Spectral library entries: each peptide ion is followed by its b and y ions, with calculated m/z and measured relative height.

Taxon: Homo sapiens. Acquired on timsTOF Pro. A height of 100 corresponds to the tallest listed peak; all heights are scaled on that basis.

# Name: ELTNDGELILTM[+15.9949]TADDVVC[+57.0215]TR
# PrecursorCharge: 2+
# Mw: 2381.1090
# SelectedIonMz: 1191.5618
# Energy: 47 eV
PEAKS
m/z:243.134 rel:83 label:b2
m/z:276.167 rel:53 label:y2
m/z:344.182 rel:73 label:b3
m/z:436.197 rel:97 label:y3
m/z:458.225 rel:53 label:b4
m/z:535.266 rel:100 label:y4
m/z:573.251 rel:41 label:b5
m/z:630.273 rel:52 label:b6
m/z:749.361 rel:62 label:y6
m/z:759.316 rel:59 label:b7
m/z:864.388 rel:36 label:y7
m/z:872.400 rel:46 label:b8
m/z:935.425 rel:53 label:y8
m/z:985.484 rel:90 label:b9
m/z:1036.473 rel:37 label:y9
m/z:1098.568 rel:45 label:b10
m/z:1183.508 rel:45 label:y10
m/z:1199.615 rel:52 label:b11
m/z:1284.556 rel:36 label:y11
m/z:1397.640 rel:20 label:y12
m/z:1447.698 rel:26 label:b13
//

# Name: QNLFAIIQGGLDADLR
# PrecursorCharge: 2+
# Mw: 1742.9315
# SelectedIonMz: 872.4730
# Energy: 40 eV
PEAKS
m/z:243.109 rel:55 label:b2
m/z:288.203 rel:50 label:y2
m/z:356.193 rel:51 label:b3
m/z:403.230 rel:41 label:y3
m/z:474.267 rel:46 label:y4
m/z:503.261 rel:100 label:b4
m/z:574.298 rel:36 label:b5
m/z:589.294 rel:47 label:y5
m/z:687.382 rel:59 label:b6
m/z:702.378 rel:11 label:y6
m/z:759.400 rel:31 label:y7
m/z:800.466 rel:13 label:b7
m/z:816.421 rel:91 label:y8
m/z:928.525 rel:28 label:b8
m/z:944.480 rel:58 label:y9
m/z:1057.564 rel:71 label:y10
m/z:1170.648 rel:31 label:y11
m/z:1241.685 rel:26 label:y12
m/z:1388.753 rel:14 label:y13
//

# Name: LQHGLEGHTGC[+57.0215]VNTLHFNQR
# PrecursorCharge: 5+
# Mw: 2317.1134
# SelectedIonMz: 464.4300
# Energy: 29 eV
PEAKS
m/z:303.178 rel:18 label:y2
m/z:351.178 rel:30 label:y5++
m/z:417.220 rel:21 label:y3
m/z:436.230 rel:21 label:b4
m/z:458.243 rel:16 label:y7++
m/z:487.246 rel:48 label:b9++
m/z:515.265 rel:19 label:y8++
m/z:515.757 rel:8 label:b10++
m/z:549.314 rel:11 label:b5
m/z:564.289 rel:79 label:y4
m/z:564.799 rel:42 label:y9++
m/z:595.772 rel:19 label:b11++
m/z:678.357 rel:8 label:b6
m/z:701.348 rel:100 label:y5
m/z:814.432 rel:15 label:y6
m/z:915.480 rel:7 label:y7
m/z:973.485 rel:20 label:b9
m/z:1029.522 rel:13 label:y8
m/z:1030.506 rel:15 label:b10
//

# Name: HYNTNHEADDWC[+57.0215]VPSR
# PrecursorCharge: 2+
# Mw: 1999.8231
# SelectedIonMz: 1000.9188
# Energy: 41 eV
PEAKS
m/z:301.130 rel:62 label:b2
m/z:458.272 rel:74 label:y4
m/z:618.303 rel:100 label:y5
m/z:630.263 rel:27 label:b5
m/z:767.322 rel:85 label:b6
m/z:804.382 rel:59 label:y6
m/z:896.365 rel:91 label:b7
m/z:1197.456 rel:72 label:b10
m/z:1234.516 rel:24 label:y10
m/z:1485.618 rel:52 label:y12
//

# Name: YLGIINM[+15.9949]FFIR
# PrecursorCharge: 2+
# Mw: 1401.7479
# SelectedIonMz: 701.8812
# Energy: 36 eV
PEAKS
m/z:277.155 rel:97 label:b2
m/z:334.176 rel:41 label:b3
m/z:435.271 rel:51 label:y3
m/z:447.260 rel:100 label:b4
m/z:582.340 rel:57 label:y4
m/z:674.387 rel:33 label:b6
m/z:729.375 rel:79 label:y5
m/z:843.418 rel:79 label:y6
m/z:956.502 rel:76 label:y7
m/z:968.491 rel:19 label:b8
m/z:1069.586 rel:26 label:y8
m/z:1115.559 rel:33 label:b9
m/z:1126.608 rel:24 label:y9
//

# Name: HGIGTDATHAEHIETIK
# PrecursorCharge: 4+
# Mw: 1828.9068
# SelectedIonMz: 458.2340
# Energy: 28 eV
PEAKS
m/z:308.172 rel:90 label:b3
m/z:361.245 rel:45 label:y3
m/z:365.193 rel:37 label:b4
m/z:466.241 rel:38 label:b5
m/z:490.287 rel:8 label:y4
m/z:539.288 rel:48 label:y9++
m/z:545.749 rel:39 label:b11++
m/z:581.268 rel:41 label:b6
m/z:589.812 rel:33 label:y10++
m/z:603.371 rel:46 label:y5
m/z:614.279 rel:100 label:b12++
m/z:625.330 rel:77 label:y11++
m/z:652.305 rel:52 label:b7
m/z:735.342 rel:52 label:b14++
m/z:753.353 rel:43 label:b8
m/z:869.473 rel:12 label:y7
m/z:940.510 rel:36 label:y8
m/z:1090.491 rel:34 label:b11
//

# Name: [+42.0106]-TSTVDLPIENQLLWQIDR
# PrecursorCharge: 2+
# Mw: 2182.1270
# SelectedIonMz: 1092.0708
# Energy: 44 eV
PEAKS
m/z:290.146 rel:100 label:y2
m/z:332.145 rel:86 label:b3
m/z:403.230 rel:71 label:y3
m/z:431.214 rel:26 label:b4
m/z:546.241 rel:53 label:b5
m/z:659.325 rel:93 label:b6
m/z:717.368 rel:41 label:y5
m/z:830.452 rel:40 label:y6
m/z:943.536 rel:11 label:y7
m/z:998.504 rel:40 label:b9
m/z:1466.774 rel:65 label:b13
m/z:1524.817 rel:29 label:y12
//

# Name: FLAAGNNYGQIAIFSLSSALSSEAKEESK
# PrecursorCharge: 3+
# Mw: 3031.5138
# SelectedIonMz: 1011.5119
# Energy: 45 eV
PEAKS
m/z:234.145 rel:18 label:y2
m/z:261.160 rel:100 label:b2
m/z:332.197 rel:48 label:b3
m/z:363.187 rel:47 label:y3
m/z:403.234 rel:46 label:b4
m/z:454.222 rel:47 label:y8++
m/z:460.255 rel:41 label:b5
m/z:492.230 rel:55 label:y4
m/z:574.298 rel:35 label:b6
m/z:620.325 rel:24 label:y5
m/z:633.315 rel:52 label:y12++
m/z:676.831 rel:58 label:y13++
m/z:688.341 rel:34 label:b7
m/z:691.362 rel:32 label:y6
m/z:733.373 rel:43 label:y14++
m/z:776.889 rel:59 label:y15++
m/z:850.423 rel:54 label:y16++
m/z:851.405 rel:44 label:b8
m/z:906.965 rel:38 label:y17++
m/z:907.437 rel:29 label:y8
m/z:942.483 rel:33 label:y18++
m/z:994.469 rel:74 label:y9
m/z:999.026 rel:20 label:y19++
m/z:1036.485 rel:36 label:b10
m/z:1063.055 rel:25 label:y20++
m/z:1091.566 rel:71 label:y21++
m/z:1107.553 rel:30 label:y10
m/z:1173.097 rel:46 label:y22++
m/z:1178.590 rel:16 label:y11
m/z:1220.606 rel:38 label:b12
m/z:1230.119 rel:22 label:y23++
m/z:1265.622 rel:61 label:y12
m/z:1287.140 rel:31 label:y24++
m/z:1315.651 rel:51 label:y25++
m/z:1333.690 rel:27 label:b13
m/z:1351.169 rel:52 label:y26++
m/z:1352.654 rel:32 label:y13
m/z:1386.688 rel:43 label:y27++
m/z:1552.770 rel:20 label:y15
//

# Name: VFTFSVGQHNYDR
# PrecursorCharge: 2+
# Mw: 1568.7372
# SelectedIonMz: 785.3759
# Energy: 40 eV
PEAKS
m/z:247.144 rel:55 label:b2
m/z:290.146 rel:52 label:y2
m/z:348.192 rel:60 label:b3
m/z:453.209 rel:24 label:y3
m/z:495.260 rel:48 label:b4
m/z:567.252 rel:57 label:y4
m/z:704.311 rel:81 label:y5
m/z:832.370 rel:8 label:y6
m/z:889.391 rel:100 label:y7
m/z:988.460 rel:49 label:y8
m/z:1075.492 rel:43 label:y9
m/z:1222.560 rel:34 label:y10
m/z:1323.608 rel:50 label:y11
m/z:1395.633 rel:47 label:b12
//

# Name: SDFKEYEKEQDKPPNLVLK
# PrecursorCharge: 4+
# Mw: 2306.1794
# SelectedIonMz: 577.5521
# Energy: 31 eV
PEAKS
m/z:350.135 rel:56 label:b3
m/z:390.753 rel:65 label:y7++
m/z:454.800 rel:32 label:y8++
m/z:472.349 rel:66 label:y4
m/z:478.230 rel:82 label:b4
m/z:578.761 rel:100 label:b9++
m/z:586.392 rel:42 label:y5
m/z:607.272 rel:34 label:b5
m/z:683.445 rel:63 label:y6
m/z:700.304 rel:45 label:b11++
m/z:764.352 rel:38 label:b12++
m/z:770.336 rel:89 label:b6
m/z:780.498 rel:81 label:y7
m/z:812.878 rel:66 label:b13++
m/z:899.378 rel:10 label:b7
m/z:908.593 rel:9 label:y8
m/z:915.486 rel:70 label:y15++
//

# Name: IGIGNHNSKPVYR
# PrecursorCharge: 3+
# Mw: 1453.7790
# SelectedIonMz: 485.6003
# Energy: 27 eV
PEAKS
m/z:338.182 rel:28 label:y2
m/z:437.251 rel:5 label:y3
m/z:500.770 rel:23 label:y8++
m/z:534.303 rel:100 label:y4
m/z:557.791 rel:14 label:y9++
m/z:586.302 rel:96 label:y10++
m/z:592.320 rel:27 label:b6
m/z:642.844 rel:17 label:y11++
m/z:662.398 rel:8 label:y5
m/z:671.355 rel:52 label:y12++
m/z:749.430 rel:9 label:y6
m/z:863.473 rel:30 label:y7
m/z:1000.532 rel:18 label:y8
m/z:1171.597 rel:14 label:y10
//

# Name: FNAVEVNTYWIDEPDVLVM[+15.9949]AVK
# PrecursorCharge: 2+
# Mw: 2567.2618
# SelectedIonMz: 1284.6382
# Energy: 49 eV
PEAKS
m/z:333.156 rel:85 label:b3
m/z:432.224 rel:96 label:b4
m/z:464.254 rel:60 label:y4
m/z:561.267 rel:92 label:b5
m/z:563.322 rel:76 label:y5
m/z:660.335 rel:33 label:b6
m/z:676.406 rel:31 label:y6
m/z:774.378 rel:90 label:b7
m/z:875.426 rel:76 label:b8
m/z:987.554 rel:15 label:y9
m/z:1038.489 rel:100 label:b9
m/z:1231.624 rel:29 label:y11
m/z:1344.708 rel:14 label:y12
m/z:1693.851 rel:36 label:y14
//

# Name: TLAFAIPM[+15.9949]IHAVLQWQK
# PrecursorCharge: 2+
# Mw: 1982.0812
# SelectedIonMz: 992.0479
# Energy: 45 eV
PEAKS
m/z:215.139 rel:52 label:b2
m/z:286.176 rel:60 label:b3
m/z:433.245 rel:54 label:b4
m/z:461.251 rel:20 label:y3
m/z:504.282 rel:100 label:b5
m/z:589.309 rel:29 label:y4
m/z:617.366 rel:70 label:b6
m/z:702.393 rel:40 label:y5
m/z:801.462 rel:37 label:y6
m/z:861.454 rel:20 label:b8
m/z:872.499 rel:45 label:y7
m/z:1009.558 rel:23 label:y8
m/z:1122.642 rel:48 label:y9
m/z:1182.634 rel:44 label:b11
m/z:1366.730 rel:27 label:y11
m/z:1394.786 rel:9 label:b13
m/z:1479.814 rel:31 label:y12
//

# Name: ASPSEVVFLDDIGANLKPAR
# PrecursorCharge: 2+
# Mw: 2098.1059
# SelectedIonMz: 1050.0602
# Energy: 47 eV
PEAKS
m/z:256.129 rel:60 label:b3
m/z:343.161 rel:54 label:b4
m/z:343.209 rel:57 label:y3
m/z:471.304 rel:44 label:y4
m/z:472.204 rel:79 label:b5
m/z:571.272 rel:47 label:b6
m/z:584.388 rel:50 label:y5
m/z:670.341 rel:73 label:b7
m/z:698.431 rel:48 label:y6
m/z:769.468 rel:37 label:y7
m/z:817.409 rel:100 label:b8
m/z:826.489 rel:46 label:y8
m/z:930.493 rel:10 label:b9
m/z:939.573 rel:50 label:y9
m/z:1054.600 rel:43 label:y10
m/z:1160.547 rel:22 label:b11
m/z:1169.627 rel:9 label:y11
m/z:1273.631 rel:23 label:b12
m/z:1282.711 rel:10 label:y12
m/z:1429.780 rel:31 label:y13
m/z:1528.848 rel:43 label:y14
//